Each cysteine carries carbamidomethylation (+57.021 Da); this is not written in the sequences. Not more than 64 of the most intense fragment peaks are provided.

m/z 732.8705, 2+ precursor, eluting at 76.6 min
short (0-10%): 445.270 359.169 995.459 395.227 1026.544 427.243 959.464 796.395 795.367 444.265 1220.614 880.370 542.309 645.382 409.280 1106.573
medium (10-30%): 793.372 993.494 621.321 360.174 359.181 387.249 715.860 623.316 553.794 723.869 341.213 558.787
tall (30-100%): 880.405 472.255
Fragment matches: y5 = 621.32, y7 = 793.37, y8 = 880.41, y9 = 993.49, y10 = 1106.57, y10^2 = 553.79, y11 = 1220.61, b3 = 359.17, b4 = 472.26, a4 = 444.27, prec-H2O^2 = 723.87
Leading candidate: MLNLISGDIAMMR
Certainty: very high
Share of listed intensity explained: 62%
Protein: DUF306 domain-containing protein (Fjoh_4760, A5FAL0)
Location: 129-141
Precursor neutral mass: 1463.726 Da

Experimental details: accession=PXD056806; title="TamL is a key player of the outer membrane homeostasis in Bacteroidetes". The biological source of the sample is Flavobacterium johnsoniae. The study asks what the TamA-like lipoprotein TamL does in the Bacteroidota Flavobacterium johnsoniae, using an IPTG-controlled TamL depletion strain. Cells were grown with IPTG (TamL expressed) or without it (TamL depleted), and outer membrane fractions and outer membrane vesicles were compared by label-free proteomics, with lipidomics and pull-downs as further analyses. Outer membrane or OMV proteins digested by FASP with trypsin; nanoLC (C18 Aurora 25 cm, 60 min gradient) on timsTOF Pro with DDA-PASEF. The sample: medium: CYE medium. The protease used was trypsin. Data were collected on timsTOF Pro.